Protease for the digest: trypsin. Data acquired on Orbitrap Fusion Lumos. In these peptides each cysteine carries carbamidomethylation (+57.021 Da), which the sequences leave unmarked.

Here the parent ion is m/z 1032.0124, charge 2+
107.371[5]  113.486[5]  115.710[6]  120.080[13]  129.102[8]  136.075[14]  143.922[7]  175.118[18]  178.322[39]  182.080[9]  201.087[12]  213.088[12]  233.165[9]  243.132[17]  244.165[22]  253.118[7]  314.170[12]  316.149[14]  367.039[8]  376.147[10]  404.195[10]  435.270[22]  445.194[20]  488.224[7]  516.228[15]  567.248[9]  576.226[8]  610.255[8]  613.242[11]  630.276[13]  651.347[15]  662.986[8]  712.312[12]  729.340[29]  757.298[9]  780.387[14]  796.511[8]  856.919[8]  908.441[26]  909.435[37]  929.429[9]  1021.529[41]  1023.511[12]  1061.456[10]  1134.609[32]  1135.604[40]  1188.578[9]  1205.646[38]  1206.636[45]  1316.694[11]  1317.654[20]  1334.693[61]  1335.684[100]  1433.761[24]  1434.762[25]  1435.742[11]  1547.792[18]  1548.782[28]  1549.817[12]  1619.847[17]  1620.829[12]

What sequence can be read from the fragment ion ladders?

The precursor at m/z 1032.0124, charge 2+, has a neutral mass of 2062.010 Da.

The y ions, taken from the C-terminus, build up from water plus a proton (19.018):
y1 175.118: +156.100 = R
y3 435.270: +260.152 = a gap consistent with F + L/I
y5 651.347: +216.077 = a gap consistent with D + T, or E + S
y6 780.387: +129.040 = E
y7 908.441: +128.054 = Q
y8 1021.529: +113.088 = L/I
y9 1134.609: +113.080 = L/I
y10 1205.646: +71.037 = A
y11 1334.693: +129.047 = E
y12 1433.761: +99.068 = V
y13 1547.792: +114.031 = N
Subtracting the last y ion from MH+: 515.23 = an unassigned stretch

b ladder as read from the N-terminus, with a proton (1.007) as the base:
b? 316.149: +315.142 = a gap consistent with E + W
b? 445.194: +129.045 = E
b? 516.228: +71.034 = A
b? 630.276: +114.048 = N
b? 729.340: +99.064 = V
b? 929.429: +200.089 = a gap consistent with A + E

Together the steps give [315.142 Da]EANVEALLQE[216.077 Da][260.152 Da]R, with each open stretch written as its mass. I and L are not distinguished.

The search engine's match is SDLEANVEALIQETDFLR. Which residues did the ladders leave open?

315.142: SDL, 315.143 by calculation
216.077: TD, 216.075 by calculation
260.152: FL, 260.152 by calculation
Calculated mass 2062.022 Da; observed 2062.010 Da.

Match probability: 0.99
Peak annotations: 175.12 is y1, 435.27 is y3, 651.35 is y5, 780.39 is y6, 908.44 is y7, 1021.53 is y8, 1134.61 is y9, 1205.65 is y10, 1334.69 is y11, 1433.76 is y12, 1547.79 is y13, 316.15 is b3, 445.19 is b4, 516.23 is b5, 630.28 is b6, 729.34 is b7, 929.43 is b9, 1316.69 is y11-H2O, 1317.65 is y11-NH3, 613.24 is b6-NH3, 712.31 is b7-NH3, 1023.51 is p-NH3^2, 201.09 is int EA, 243.13 is int LE, 314.17 is int LEA, 120.08 is imm(F), 1135.60 is y9 13C, 1434.76 is y12 13C, 1548.78 is y13 13C